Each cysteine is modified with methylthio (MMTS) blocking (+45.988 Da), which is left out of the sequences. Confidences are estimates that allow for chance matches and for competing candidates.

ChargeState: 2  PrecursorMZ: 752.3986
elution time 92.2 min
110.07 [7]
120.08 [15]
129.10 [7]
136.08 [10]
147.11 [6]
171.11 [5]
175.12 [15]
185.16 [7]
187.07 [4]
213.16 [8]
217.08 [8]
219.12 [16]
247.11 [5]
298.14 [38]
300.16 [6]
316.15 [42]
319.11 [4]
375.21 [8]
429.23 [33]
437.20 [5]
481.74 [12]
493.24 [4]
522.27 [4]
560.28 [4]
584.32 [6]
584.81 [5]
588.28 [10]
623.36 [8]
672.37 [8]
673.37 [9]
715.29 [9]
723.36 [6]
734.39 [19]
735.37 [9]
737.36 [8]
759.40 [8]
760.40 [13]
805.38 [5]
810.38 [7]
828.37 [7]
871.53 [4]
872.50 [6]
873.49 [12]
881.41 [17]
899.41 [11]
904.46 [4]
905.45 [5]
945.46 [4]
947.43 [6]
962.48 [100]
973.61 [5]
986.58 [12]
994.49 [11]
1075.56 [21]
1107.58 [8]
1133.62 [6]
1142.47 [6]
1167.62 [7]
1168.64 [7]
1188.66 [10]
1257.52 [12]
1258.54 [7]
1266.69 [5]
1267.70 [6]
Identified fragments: 120.08 = F immonium, 129.10 = y_1-H2O+, 147.11 = y_1+, 185.16 = internal-VL-CO, 213.16 = internal-VL, 217.08 = b_2+, 298.14 = b_3-H2O+, 316.15 = b_3+, 375.21 = y_3+, 429.23 = b_4+, 481.74 = y_8++, 522.27 = y_4+, 588.28 = internal-PQTNF, 737.36 = y_6+, 962.48 = y_8+, 1075.56 = y_9+
Sequence: DTVLLPQTNFPMK
Est. probability: 99%
PTMs: none
Precursor error: +1.6 ppm
Bond coverage: 8 of 12
Neutral mass: 1502.783 Da
Order taken from the database: D1-T2, P6-Q7, T8-N9, P11-M12

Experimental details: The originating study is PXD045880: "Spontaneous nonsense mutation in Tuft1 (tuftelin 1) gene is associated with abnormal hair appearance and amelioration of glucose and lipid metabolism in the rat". Taxonomy: Rattus norvegicus. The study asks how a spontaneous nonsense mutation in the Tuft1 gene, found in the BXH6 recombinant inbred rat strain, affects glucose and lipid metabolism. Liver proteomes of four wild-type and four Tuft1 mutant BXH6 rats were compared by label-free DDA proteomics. The sample: strain: BXH6 recombinant inbred; material: liver; genotype: wild type. The proteins were cleaved with trypsin. Fragmentation was carried out by HCD, with Orbitrap Exploris 480 as the instrument.